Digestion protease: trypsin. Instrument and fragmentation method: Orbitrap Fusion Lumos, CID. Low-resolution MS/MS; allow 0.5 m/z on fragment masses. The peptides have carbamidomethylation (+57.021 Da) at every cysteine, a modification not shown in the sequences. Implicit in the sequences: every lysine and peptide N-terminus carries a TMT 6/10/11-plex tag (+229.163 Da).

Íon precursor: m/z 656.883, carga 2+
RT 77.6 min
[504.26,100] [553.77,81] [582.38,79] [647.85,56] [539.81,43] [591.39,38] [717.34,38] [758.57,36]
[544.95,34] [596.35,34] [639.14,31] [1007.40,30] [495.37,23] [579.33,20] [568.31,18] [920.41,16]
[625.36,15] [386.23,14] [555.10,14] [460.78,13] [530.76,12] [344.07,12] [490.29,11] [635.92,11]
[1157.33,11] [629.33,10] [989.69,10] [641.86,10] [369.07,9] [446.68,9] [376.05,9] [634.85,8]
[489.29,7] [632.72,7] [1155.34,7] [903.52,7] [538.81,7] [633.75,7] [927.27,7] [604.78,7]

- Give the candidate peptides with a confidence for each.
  {"RPIPGGLSVGM": "99%"}

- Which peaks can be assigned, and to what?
  386.23 (b1); 460.78 (b7^2); 504.26 (b8^2); 553.77 (b9^2); 568.31 (a3); 579.33 (b3-NH3); 582.38 (b10^2); 596.35 (b3); 647.85 (prec-H2O^2); 717.34 (y8); 903.52 (b7-NH3); 920.41 (b7)

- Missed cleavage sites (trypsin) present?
  None.